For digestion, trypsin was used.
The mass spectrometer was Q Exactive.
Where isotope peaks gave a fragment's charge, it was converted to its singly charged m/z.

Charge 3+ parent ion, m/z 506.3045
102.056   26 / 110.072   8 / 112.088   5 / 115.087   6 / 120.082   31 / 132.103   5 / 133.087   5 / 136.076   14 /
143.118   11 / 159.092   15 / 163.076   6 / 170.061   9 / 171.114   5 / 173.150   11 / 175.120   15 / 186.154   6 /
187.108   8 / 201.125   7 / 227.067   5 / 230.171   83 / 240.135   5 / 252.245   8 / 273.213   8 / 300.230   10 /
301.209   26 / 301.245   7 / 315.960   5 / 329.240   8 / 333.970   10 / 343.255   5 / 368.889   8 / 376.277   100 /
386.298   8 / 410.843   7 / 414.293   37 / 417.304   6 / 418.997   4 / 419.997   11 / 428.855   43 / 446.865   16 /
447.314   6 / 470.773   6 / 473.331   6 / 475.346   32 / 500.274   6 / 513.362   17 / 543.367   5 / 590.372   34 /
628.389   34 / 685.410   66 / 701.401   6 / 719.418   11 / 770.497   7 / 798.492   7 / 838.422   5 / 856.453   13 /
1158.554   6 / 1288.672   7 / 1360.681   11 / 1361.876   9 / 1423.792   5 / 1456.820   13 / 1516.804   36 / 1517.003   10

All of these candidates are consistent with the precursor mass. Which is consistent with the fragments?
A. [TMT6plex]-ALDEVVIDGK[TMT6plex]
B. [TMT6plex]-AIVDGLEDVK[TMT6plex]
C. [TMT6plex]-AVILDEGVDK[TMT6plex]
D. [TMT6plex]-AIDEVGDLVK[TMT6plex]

B ([TMT6plex]-AIVDGLEDVK[TMT6plex]).

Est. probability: 99%
Peak assignments: 102.056 -> imm(E) | 230.171 -> tag ion | 273.213 -> a1+ | 301.209 -> b1+ | 376.277 -> y1+ | 386.298 -> a2+ | 414.293 -> b2+ | 475.346 -> y2+ | 513.362 -> b3+ | 590.372 -> y3+ | 628.389 -> b4+ | 685.410 -> b5+ | 701.401 -> y4-H2O+ | 719.418 -> y4+ | 770.497 -> a6+ | 798.492 -> b6+